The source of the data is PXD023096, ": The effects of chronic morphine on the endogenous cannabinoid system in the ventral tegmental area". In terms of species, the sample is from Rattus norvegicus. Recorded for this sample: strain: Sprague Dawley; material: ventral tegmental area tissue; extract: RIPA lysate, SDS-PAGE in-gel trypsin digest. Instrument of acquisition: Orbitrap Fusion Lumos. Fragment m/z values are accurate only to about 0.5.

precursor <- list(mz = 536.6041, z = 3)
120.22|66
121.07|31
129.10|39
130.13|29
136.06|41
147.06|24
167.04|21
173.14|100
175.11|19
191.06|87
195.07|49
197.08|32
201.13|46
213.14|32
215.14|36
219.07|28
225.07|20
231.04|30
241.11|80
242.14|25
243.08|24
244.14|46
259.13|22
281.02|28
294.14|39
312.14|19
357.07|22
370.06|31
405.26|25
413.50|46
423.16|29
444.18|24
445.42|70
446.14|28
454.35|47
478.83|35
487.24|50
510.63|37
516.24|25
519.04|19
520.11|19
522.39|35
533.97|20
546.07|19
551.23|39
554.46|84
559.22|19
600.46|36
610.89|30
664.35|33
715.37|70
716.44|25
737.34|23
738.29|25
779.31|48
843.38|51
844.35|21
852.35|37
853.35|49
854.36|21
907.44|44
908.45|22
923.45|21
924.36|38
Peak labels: y1 147.06; y4 551.23; y5 664.35; y6 779.31; y7 907.44; y7++ 454.35; y8++ 510.63; y9++ 554.46; y10++ 610.89; b2 259.13; y1-H2O 129.10; a2 231.04; y9+++ or b3-H2O 370.06; y7 isotope 908.45
Likeliest peptide: EEELSLQDITM(ox)RK
Match confidence: confident, 99%
Molecular formula: C66H114N18O26S
Monoisotopic mass: 1606.7872 Da
Precursor mass error: +2.0 ppm
Explained intensity: 23%
Bond coverage: 9 of 12
From protein: Actin-binding protein WASF1 (Wasf1, Q5BJU7)
Location: 87-99
Species: Rattus norvegicus
Residues whose order the peaks leave open: T10-R12